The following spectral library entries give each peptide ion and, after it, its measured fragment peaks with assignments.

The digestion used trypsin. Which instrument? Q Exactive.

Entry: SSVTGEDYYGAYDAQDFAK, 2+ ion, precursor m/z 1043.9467
218.150 110 y2
256.129 365 b3-H2O
375.183 111 b4
403.147 330 int(TGED)
450.224 98
480.246 175 y4
679.341 380 y6
794.368 292 y7
957.424 388 y8
984.397 119 b9-H2O
1028.474 161 y9
1085.489 999 y10
1248.546 757 y11
1411.639 173 y12
1412.618 131
1526.636 312 y13
1527.664 436
1656.704 142
1712.720 358 y15
Probability: 99%

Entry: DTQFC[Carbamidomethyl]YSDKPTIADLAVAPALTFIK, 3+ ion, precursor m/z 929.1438
199.072 129 b2-H2O
199.108 19 int(PT)
201.124 35
212.103 24 int(TQ-H2O)
216.099 31
217.082 58 b2
230.113 28 int(TQ)
240.100 23
240.134 22 int(APA)
249.123 20 int(TF)
259.105 26
260.196 26 y2
276.137 25 int(QF)
282.181 74 int(PAL)
294.183 18
300.156 143 int(IAD)
308.108 22 int(FC[Carbamidomethyl])
327.131 205 b3-H2O
345.141 243 b3
365.219 67
383.231 100 int(PTIA)
395.250 75 y7^2
407.268 118 y3
419.139 20
464.212 26 a4
470.256 19
492.208 127 b4
498.255 98 int(PTIAD)
508.315 142 y4
509.242 26
509.312 36
512.286 74
515.254 20
526.162 22 int(C[Carbamidomethyl]YSD)
530.297 65 int(PALTF)
561.228 19
583.326 23
601.336 29
621.395 64 y5
624.336 28
626.355 82
642.345 35
643.377 76
652.243 86 b5
654.255 24
673.224 20
682.381 62
692.439 20 y6
713.384 28
713.820 61
719.832 41 b12-H2O^2
720.314 28 b12-NH3^2
724.296 59
728.820 29 b12^2
741.366 22
763.391 25
789.489 999 y7
790.357 25
813.348 31 b14-NH3^2
815.305 64 b6
821.854 161 b14^2
822.359 209 b14^2+i
828.404 79
829.418 60
856.392 24
860.527 643 y8
878.404 65 b15^2
914.434 30
914.914 55
941.483 35
959.595 654 y9
965.441 31
991.475 86
994.526 25
1030.633 471 y10
1032.628 78
1068.091 31
1143.718 83 y11
1145.463 32 b9
1151.513 119
1190.669 25
1213.574 126
1214.547 32
1221.631 59
1222.152 26
1256.566 26
1258.742 93 y12
1260.752 28
1264.600 32
1265.594 35
1298.564 106
1300.562 28
1329.756 49
1330.779 61
1343.566 62 b11
1457.660 28
1511.683 28
1642.683 111 b14
1643.675 129 b14+i
1644.720 79
Probability: 99%